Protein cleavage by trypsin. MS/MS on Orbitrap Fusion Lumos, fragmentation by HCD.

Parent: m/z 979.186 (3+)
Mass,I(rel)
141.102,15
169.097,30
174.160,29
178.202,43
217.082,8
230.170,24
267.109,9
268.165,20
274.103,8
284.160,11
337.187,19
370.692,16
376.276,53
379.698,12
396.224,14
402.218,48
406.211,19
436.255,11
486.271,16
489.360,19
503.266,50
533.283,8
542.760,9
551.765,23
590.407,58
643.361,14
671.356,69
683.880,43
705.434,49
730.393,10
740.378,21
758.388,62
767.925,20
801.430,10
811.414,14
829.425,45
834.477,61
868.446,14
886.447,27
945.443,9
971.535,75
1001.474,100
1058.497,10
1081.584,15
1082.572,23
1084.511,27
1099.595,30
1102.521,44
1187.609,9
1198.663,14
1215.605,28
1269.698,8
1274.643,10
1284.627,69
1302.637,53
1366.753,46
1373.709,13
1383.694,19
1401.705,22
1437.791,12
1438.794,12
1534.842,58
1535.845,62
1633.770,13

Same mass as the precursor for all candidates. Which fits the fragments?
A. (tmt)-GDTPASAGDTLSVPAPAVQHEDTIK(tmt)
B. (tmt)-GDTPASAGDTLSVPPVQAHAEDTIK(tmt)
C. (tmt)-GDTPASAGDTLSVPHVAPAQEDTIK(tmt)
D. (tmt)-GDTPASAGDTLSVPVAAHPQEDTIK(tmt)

Chosen: A ((tmt)-GDTPASAGDTLSVPAPAVQHEDTIK(tmt)).

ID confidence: almost certain, 99%
Interpreted peaks: 141.102 -> PA-CO internal, 169.097 -> PA internal, 217.082 -> DT internal, 230.170 -> intact tag, 267.109 -> HE internal, 268.165 -> VPA internal, 274.103 -> GDT internal, 284.160 -> SVP internal, 337.187 -> PAPA internal, 376.276 -> y1, 396.224 -> PAVQ internal, 402.218 -> b2, 436.255 -> PAPAV internal, 486.271 -> y6^2+, 489.360 -> y2, 503.266 -> b3, 533.283 -> PAVQH internal, 590.407 -> y3, 643.361 -> a5, 671.356 -> b5, 683.880 -> y10^2+, 705.434 -> y4, 730.393 -> a6, 740.378 -> b6-H2O, 758.388 -> b6, 767.925 -> y12^2+, 801.430 -> a7, 811.414 -> b7-H2O, 829.425 -> b7, 834.477 -> y5, 886.447 -> b8, 971.535 -> y6, 1001.474 -> b9, 1081.584 -> y7-H2O, 1082.572 -> y7-NH3, 1084.511 -> b10-H2O, 1099.595 -> y7, 1102.521 -> b10, 1187.609 -> a11, 1198.663 -> y8, 1215.605 -> b11, 1269.698 -> y9, 1274.643 -> a12, 1284.627 -> b12-H2O, 1302.637 -> b12, 1366.753 -> y10, 1373.709 -> a13, 1383.694 -> b13-H2O, 1401.705 -> b13, 1437.791 -> y11, 1438.794 -> y11 isotope, 1534.842 -> y12, 1535.845 -> y12 isotope